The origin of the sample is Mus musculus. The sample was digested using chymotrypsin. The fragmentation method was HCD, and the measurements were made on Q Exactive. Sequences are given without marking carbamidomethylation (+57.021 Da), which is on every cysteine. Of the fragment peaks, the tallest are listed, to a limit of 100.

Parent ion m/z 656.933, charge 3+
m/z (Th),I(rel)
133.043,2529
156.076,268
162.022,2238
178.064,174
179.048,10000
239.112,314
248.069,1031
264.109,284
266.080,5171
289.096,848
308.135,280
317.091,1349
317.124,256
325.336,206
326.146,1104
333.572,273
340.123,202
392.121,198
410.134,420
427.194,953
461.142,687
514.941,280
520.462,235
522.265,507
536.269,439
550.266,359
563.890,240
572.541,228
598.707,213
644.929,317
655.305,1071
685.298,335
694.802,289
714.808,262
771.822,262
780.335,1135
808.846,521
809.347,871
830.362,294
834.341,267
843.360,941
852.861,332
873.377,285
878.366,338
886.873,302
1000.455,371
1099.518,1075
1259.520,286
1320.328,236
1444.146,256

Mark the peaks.
179.048 = y1 | 266.080 = y2 | 410.134 = y4 | 326.146 = b3 | 427.194 = b4 | 655.305 = b6 | 1000.455 = b9 | 1099.518 = b10 | 550.266 = b10^2 | 780.335 = b14^2 | 808.846 = b15^2 | 248.069 = y2-H2O | 392.121 = y4-H2O | 308.135 = b3-H2O | 522.265 = b5-H2O | 685.298 = b12-H2O^2 | 771.822 = b14-NH3^2 | 843.360 = b16-H2O^2 | 886.873 = b17-H2O^2 | 239.112 = internal-TH | 289.096 = internal-CQ | 461.142 = internal-CQGD | 133.043 = imm. C(cam) | 809.347 = b15^2 M+1

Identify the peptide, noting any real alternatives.
* STHTLDKCGVCQGDGSSC - 99%

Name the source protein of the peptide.
ADAMTS-like protein 2 (Adamtsl2, Q7TSK7), residues 196 to 213.